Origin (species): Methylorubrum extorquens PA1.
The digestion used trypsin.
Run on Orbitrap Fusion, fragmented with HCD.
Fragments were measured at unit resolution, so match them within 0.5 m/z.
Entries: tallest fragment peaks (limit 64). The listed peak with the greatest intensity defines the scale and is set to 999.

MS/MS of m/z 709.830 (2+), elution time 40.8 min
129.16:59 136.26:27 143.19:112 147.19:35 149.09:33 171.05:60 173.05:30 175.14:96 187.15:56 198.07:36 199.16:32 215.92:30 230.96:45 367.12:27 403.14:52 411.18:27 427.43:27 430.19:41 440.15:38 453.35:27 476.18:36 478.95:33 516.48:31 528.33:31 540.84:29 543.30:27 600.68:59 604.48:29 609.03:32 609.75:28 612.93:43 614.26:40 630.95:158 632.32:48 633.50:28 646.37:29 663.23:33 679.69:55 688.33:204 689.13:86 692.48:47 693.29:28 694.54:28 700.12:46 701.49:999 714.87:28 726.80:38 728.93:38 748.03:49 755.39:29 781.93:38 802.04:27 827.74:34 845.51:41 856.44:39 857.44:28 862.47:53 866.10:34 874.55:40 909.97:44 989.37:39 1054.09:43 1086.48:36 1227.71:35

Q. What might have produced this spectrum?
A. [+43.0058]-DRDDEQTILDR [0.85]; another sequence or form [0.15]

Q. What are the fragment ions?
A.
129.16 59 none
136.26 27 none
143.19 112 none
147.19 35 none
149.09 33 none
171.05 60 none
173.05 30 none
175.14 96 y1
187.15 56 none
198.07 36 none
199.16 32 none
215.92 30 none
230.96 45 none
367.12 27 none
403.14 52 y3
411.18 27 none
427.43 27 none
430.19 41 b3
440.15 38 none
453.35 27 none
476.18 36 none
478.95 33 none
516.48 31 y4
528.33 31 b4-NH3
540.84 29 none
543.30 27 none
600.68 59 none
604.48 29 none
609.03 32 none
609.75 28 none
612.93 43 none
614.26 40 none
630.95 158 y10²⁺
632.32 48 none
633.50 28 none
646.37 29 none
663.23 33 none
679.69 55 none
688.33 204 none
689.13 86 none
692.48 47 none
693.29 28 none
694.54 28 none
700.12 46 none
701.49 999 none
714.87 28 none
726.80 38 none
728.93 38 none
748.03 49 none
755.39 29 none
781.93 38 none
802.04 27 none
827.74 34 none
845.51 41 none
856.44 39 y7-H2O
857.44 28 none
862.47 53 none
866.10 34 none
874.55 40 y7
909.97 44 none
989.37 39 y8
1054.09 43 none
1086.48 36 y9-H2O
1227.71 35 none

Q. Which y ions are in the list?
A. y1, y3, y4, y7, y8 and y10.

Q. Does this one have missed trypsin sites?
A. The enzyme failed to cut after R2, giving a count of 1.

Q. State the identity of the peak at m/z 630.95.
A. m/z 630.95 = y10²⁺; the last 10 residues (RDDEQTILDR), charge 2+.